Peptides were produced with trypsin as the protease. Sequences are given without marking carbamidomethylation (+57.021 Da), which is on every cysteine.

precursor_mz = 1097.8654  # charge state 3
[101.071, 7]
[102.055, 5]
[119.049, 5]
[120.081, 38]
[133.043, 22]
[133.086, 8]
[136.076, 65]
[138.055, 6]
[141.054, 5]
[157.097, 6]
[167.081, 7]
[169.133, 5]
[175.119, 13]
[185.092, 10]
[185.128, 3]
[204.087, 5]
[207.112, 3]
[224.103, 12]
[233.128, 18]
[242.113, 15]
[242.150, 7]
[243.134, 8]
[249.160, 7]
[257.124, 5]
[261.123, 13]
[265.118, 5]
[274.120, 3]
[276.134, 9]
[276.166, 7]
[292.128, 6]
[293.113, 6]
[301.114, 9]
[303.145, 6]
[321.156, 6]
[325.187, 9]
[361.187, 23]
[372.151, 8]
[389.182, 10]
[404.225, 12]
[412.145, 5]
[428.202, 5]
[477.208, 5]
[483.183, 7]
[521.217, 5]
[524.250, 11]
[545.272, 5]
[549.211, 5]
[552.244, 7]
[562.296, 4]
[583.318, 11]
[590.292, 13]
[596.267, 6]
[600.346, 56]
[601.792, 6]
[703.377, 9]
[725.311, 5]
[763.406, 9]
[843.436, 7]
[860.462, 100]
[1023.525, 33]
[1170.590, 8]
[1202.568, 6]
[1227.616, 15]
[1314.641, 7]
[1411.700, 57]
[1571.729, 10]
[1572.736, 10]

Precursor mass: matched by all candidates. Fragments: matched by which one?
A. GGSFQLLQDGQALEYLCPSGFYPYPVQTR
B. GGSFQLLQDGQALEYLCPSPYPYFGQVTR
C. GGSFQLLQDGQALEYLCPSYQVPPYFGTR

Answer: A
b and y ions with a match: 16 for A, 10 for B and 10 for C.

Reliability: confident, 99%
Ion assignments: 175.119: y1 +R; 276.166: y2 +T; 404.225: y3 +Q; 600.346: y5 +PV; 763.406: y6 +Y; 860.462: y7 +P; 1023.525: y8 +Y; 1170.590: y9 +F; 1227.616: y10 +G; 1314.641: y11 +S; 1411.700: y12 +P; 1571.729: y13 +C; 477.208: b5; 590.292: b6 +L; 703.377: b7 +L; 1202.568: b12; 583.318: y5-NH3; 843.436: y7-NH3; 562.296: a6; 157.097: int. PS-CO; 167.081: int. PS-H2O; 185.092: int. PS; 185.128: int. AL; 224.103: int. PSG-H2O; 233.128: int. YP-CO; 242.113: int. PSG; 242.150: int. QL; 243.134: int. LE; 257.124: int. GQA; 261.123: int. YP; 265.118: int. EY-CO; 274.120: int. LC; 276.134: int. FQ; 292.128: int. GSF; 293.113: int. EY; 301.114: int. QDG; 325.187: int. PVQ; 372.151: int. DGQA; 389.182: int. PSGF; 552.244: int. PSGFY; 101.071: immonium Q; 102.055: immonium E; 120.081: immonium F; 133.043: immonium C(cam); 136.076: immonium Y; 1572.736: y13 M+1